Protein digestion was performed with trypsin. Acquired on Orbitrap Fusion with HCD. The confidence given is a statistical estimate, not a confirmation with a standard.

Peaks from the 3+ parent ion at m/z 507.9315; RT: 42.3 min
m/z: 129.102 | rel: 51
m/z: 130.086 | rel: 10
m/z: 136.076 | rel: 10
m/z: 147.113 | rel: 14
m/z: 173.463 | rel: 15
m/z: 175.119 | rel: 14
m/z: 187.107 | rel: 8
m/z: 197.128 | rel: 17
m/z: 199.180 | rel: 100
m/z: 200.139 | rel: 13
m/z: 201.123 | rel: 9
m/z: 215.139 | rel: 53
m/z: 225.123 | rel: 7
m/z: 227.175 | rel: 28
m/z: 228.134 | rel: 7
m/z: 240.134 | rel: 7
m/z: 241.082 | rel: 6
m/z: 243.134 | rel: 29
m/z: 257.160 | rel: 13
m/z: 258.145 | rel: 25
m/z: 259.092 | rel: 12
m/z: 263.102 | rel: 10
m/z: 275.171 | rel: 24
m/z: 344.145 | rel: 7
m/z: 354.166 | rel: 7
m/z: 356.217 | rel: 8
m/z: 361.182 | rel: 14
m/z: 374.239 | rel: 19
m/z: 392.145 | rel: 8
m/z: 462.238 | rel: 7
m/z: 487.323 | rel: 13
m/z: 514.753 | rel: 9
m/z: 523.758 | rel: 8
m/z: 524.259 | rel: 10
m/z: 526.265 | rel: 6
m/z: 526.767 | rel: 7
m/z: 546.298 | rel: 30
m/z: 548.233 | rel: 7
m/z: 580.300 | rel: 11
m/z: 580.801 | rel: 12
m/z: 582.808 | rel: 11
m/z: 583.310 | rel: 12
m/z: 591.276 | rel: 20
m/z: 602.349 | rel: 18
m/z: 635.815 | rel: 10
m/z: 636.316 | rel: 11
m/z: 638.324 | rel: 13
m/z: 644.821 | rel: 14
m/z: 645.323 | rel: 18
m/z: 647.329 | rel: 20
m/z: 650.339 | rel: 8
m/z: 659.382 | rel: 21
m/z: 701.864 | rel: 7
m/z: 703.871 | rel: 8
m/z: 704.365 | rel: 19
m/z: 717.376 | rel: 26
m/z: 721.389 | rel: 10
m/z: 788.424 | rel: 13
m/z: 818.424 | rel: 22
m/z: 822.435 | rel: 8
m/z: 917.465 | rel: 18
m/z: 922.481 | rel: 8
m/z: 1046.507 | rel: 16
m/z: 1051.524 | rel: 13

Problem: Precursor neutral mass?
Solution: The neutral mass is 1520.773 Da, from (m/z − 1.00728) × 3.

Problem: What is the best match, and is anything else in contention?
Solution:
1) AKFDELTDDLVQK	near certain

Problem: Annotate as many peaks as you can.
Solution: 129.102 -> y1-H2O, 130.086 -> y1-NH3, 147.113 -> y1, 200.139 -> b2, 257.160 -> y2-H2O, 258.145 -> y2-NH3, 275.171 -> y2, 344.145 -> internal DDL, 374.239 -> y3, 392.145 -> internal FDE, 462.238 -> b4, 487.323 -> y4, 591.276 -> b5, 602.349 -> y5, 704.365 -> b6, 717.376 -> y6, 818.424 -> y7

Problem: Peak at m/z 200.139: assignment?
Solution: The ion b2 gives the peak at m/z 200.139; it corresponds to the first 2 residues (AK), charge 1+.